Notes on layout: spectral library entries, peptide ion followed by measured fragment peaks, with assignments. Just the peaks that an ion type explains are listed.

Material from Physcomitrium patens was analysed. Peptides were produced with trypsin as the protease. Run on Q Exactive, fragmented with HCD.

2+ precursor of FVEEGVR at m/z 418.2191
Peak: 102.055 / 1.6 [imm. E]
Peak: 112.087 / 1.7 [imm. R-NH3]
Peak: 120.081 / 100.0 [imm. F]
Peak: 158.092 / 3.5 [y1-NH3]
Peak: 175.119 / 12.2 [y1]
Peak: 219.149 / 56.1 [a2]
Peak: 247.142 / 7.1 [b2]
Peak: 331.209 / 10.7 [y3]
Peak: 460.251 / 13.6 [y4]
Peak: 571.282 / 7.2 [y5-H2O]
Peak: 589.293 / 58.3 [y5]
Peak: 688.362 / 12.0 [y6]
Chance of being right: 0.99